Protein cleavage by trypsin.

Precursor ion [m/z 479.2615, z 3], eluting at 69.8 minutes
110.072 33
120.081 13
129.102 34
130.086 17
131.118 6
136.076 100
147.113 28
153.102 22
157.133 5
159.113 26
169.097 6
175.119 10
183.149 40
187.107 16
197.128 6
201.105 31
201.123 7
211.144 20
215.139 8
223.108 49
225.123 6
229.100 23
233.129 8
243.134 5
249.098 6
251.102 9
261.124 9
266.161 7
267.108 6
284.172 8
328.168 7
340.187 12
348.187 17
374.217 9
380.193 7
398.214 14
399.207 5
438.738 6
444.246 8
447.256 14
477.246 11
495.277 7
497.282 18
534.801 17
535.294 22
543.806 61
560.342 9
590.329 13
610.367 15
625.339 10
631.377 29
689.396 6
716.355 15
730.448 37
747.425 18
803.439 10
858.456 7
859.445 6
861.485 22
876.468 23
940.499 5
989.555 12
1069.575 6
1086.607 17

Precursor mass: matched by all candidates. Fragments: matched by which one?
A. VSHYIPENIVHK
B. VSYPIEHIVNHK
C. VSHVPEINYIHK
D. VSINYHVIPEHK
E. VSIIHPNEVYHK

Candidate B. For the b and y ions, the match counts are 5 for A, 15 for B, 6 for C, 4 for D and 6 for E.

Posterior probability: 0.99
Annotated peaks: 147.113 -> y1, 284.172 -> y2, 398.214 -> y3, 497.282 -> y4, 610.367 -> y5, 747.425 -> y6, 374.217 -> y6 2+, 876.468 -> y7, 438.738 -> y7 2+, 989.555 -> y8, 495.277 -> y8 2+, 1086.607 -> y9, 543.806 -> y9 2+, 625.339 -> y10 2+, 187.107 -> b2, 129.102 -> y1-H2O, 130.086 -> y1-NH3, 266.161 -> y2-H2O, 858.456 -> y7-H2O, 859.445 -> y7-NH3, 1069.575 -> y9-NH3, 534.801 -> y9-H2O 2+, 535.294 -> y9-NH3 2+, 169.097 -> b2-H2O, 159.113 -> a2, 183.149 -> PI-CO internal, 211.144 -> PI internal, 215.139 -> IE-CO internal, 223.108 -> SY-CO internal, 225.123 -> IE-H2O internal, 233.129 -> YP-CO internal, 243.134 -> IE internal, 249.098 -> EH-H2O internal, 251.102 -> SY internal, 261.124 -> YP internal, 267.108 -> EH internal, 340.187 -> PIE internal, 380.193 -> IEH internal, 477.246 -> PIEH internal, 590.329 -> PIEHI internal, 689.396 -> PIEHIV internal, 110.072 -> immonium H, 136.076 -> immonium Y